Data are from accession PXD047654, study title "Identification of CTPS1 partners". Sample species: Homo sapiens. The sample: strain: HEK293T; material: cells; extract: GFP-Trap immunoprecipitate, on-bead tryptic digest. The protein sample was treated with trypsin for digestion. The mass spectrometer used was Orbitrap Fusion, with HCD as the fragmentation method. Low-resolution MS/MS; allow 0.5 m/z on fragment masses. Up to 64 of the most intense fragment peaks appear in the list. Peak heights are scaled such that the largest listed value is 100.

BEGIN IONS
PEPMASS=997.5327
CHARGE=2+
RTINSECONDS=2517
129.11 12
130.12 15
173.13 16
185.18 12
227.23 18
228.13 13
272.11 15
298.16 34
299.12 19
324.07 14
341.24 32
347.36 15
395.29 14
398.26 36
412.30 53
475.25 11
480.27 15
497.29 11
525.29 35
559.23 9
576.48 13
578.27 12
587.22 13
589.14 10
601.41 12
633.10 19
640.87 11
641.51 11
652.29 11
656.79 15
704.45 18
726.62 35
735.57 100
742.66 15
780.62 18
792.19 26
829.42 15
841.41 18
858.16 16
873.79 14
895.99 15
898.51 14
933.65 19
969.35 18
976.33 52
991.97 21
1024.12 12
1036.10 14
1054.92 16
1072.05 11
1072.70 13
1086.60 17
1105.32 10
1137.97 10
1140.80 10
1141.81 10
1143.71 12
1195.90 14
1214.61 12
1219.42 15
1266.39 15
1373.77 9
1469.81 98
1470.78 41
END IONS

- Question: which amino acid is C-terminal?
  That is lysine (K).

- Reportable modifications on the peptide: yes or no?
  Nope.

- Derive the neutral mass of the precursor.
  Result 1993.051 Da; calc: (m/z − 1.00728) × 2.

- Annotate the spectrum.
  y(3) (341.24), y(4) (398.26), y(6) (641.51), y(8) (841.41), y(9) (898.51), y(11) (1086.60), y(12) (1214.61), y(15) (1469.81), y(15)^2 (735.57), y(16)^2 (792.19), b(2) (185.18), b(3) (298.16), b(4) (412.30), b(5) (525.29), b(8) (780.62), y(1)-18 (129.11), y(1)-17 (130.12), y(2)-17 (227.23), y(15)-18^2 (726.62), b(4)-17 (395.29), a(5) (497.29), y(15) iso1 (1470.78)

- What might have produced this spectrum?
  ALLNLPGTQTSGEAKDGPPK 0.99

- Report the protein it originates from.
  Target of EGR1 protein 1 (TOE1, Q96GM8), residues 348 to 367.

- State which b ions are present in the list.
  b2, b3, b4, b5 and b8.

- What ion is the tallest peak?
  m/z: 735.57 | Ion: y(15)^2 | Description: the last 15 residues (PGTQTSGEAKDGPPK), charge 2+